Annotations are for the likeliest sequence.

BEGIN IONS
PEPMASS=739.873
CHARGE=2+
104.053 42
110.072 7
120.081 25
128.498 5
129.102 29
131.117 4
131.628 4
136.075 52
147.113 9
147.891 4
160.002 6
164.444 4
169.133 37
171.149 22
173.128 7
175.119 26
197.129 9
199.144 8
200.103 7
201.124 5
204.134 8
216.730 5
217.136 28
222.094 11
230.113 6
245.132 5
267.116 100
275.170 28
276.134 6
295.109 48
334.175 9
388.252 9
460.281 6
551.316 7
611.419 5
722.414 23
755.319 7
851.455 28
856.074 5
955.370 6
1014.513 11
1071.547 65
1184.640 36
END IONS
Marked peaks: y1 175.119 | y4 460.281 | y6 722.414 | y7 851.455 | y8 1014.513 | y9 1071.547 | y10 1184.640 | b2 295.109 | a2 267.116 | internal-VT-CO 173.128 | internal-VT 201.124 | internal-YLG 334.175 | imm. M 104.053 | imm. Y 136.075
Proposed sequence: MYLGYEYVTAIR
Estimated confidence: very high, 99%
Chemical formula: C69H103N15O19S | Bond coverage: 7 of 11 | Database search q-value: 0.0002 | Protein: Serotransferrin (TF, P02787) | Position in protein: 332-343 | Taxon: Homo sapiens | Measured neutral mass: 1477.731 Da

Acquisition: Organism of origin: Homo sapiens. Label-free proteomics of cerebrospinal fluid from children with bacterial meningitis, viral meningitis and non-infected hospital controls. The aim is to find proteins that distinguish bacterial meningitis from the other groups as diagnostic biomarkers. Recorded for this sample: material: cerebrospinal fluid. Proteolytic enzyme: trypsin. The peptides were measured on Q Exactive. Fragment m/z values are singly charged equivalents where a charge could be assigned, and as recorded otherwise.